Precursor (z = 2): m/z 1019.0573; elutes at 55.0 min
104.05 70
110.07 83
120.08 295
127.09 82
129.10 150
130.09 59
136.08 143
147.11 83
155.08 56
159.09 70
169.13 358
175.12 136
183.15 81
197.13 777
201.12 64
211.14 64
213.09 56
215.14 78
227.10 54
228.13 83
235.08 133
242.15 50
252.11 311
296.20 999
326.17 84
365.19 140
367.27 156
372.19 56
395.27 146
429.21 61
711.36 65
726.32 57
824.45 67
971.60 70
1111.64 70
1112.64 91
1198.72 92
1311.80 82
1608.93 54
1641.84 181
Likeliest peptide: NHLM(+15.99)DVLNIIQVETLLR
Posterior probability: 90%
Lower-ranked matches: none in contention
Theoretical neutral mass: 2036.1088 Da; Mass error: -4.3 ppm; Bond coverage: 6 of 16; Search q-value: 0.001; Residues the ladder does not order: N1-H2, M4-V6, N8-I9, I10-L16
Matched peaks:
175.12: y1
971.60: y8
1198.72: y10
1311.80: y11
252.11: b2
365.19: b3
726.32: b6
1608.93: y14-CH4SO
235.08: b2-NH3
104.05: immonium M
110.07: immonium H

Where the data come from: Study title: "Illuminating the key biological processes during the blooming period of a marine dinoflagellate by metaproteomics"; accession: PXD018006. The sample is from Prorocentrum donghaiense. Conditions of this sample: material: cells (field phytoplankton); setting: coastal sea, dinoflagellate bloom area; extract: tryptic peptides, high-pH reversed-phase fraction. Digest: trypsin. Instrument = Q Exactive HF; fragmentation = HCD.